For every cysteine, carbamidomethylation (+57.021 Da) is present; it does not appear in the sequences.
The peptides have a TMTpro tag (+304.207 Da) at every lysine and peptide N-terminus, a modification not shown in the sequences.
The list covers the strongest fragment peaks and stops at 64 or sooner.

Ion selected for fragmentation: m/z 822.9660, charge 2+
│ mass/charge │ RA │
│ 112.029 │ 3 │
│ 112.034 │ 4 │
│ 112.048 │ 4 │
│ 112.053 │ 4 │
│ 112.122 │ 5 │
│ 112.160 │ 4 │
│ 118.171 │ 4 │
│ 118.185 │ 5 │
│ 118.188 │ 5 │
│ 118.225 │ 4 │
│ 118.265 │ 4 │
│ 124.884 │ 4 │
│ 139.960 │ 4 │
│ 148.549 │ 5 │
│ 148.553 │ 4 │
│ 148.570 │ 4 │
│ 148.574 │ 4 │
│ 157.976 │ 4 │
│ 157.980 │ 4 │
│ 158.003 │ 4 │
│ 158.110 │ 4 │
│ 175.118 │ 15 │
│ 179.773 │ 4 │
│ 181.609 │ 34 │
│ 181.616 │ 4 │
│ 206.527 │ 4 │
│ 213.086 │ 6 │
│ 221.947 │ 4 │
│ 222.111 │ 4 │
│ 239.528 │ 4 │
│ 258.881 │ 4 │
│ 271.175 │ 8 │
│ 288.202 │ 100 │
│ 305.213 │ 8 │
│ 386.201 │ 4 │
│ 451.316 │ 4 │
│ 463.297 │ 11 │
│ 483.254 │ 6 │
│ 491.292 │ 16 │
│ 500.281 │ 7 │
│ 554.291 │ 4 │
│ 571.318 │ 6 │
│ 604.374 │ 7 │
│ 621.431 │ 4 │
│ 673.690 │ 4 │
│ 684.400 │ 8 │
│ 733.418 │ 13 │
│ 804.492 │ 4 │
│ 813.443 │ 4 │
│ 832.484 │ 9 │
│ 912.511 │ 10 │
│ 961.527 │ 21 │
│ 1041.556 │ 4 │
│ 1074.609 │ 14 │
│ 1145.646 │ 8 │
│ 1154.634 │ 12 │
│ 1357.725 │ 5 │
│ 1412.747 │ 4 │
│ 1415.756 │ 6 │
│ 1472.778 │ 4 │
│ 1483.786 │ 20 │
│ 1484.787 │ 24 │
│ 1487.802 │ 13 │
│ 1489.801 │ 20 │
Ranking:
1. WLEVEIAPDIR (confident)
Mods: only the fixed ones
Theoretical neutral mass: 1643.9207 Da
Precursor error: -2.0 ppm
Share of listed intensity explained: 56%
Bonds covered: 9 of 10
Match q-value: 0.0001
Source protein: Protein RRP5 homolog (PDCD11, Q14690)
Position in protein: 1165-1175
Observed mass: 1643.917 Da
Stretches of unproven order: P8-D9
Peaks accounted for: {"y1 +R": 175.118, "y2 +I": 288.202, "y4 +PD": 500.281, "y5 +A": 571.318, "y6 +I": 684.400, "y7 +E": 813.443, "y8 +V": 912.511, "y9 +E": 1041.556, "y10 +L": 1154.634, "b1 +W": 491.292, "b2 +L": 604.374, "b3 +E": 733.418, "b4 +V": 832.484, "b5 +E": 961.527, "b6 +I": 1074.609, "b7 +A": 1145.646, "b9 +PD": 1357.725, "y2-NH3": 271.175, "y3-NH3": 386.201, "y4-NH3": 483.254, "y5-NH3": 554.291, "a1": 463.297, "a4": 804.492, "PD internal": 213.086, "intact tag": 305.213}

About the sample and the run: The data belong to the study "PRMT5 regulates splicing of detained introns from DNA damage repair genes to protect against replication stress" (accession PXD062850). organism=Homo sapiens. Experimental condition: material: Merkel cell carcinoma cells. Digestion enzyme: trypsin. MS/MS on Orbitrap Eclipse, fragmentation by HCD.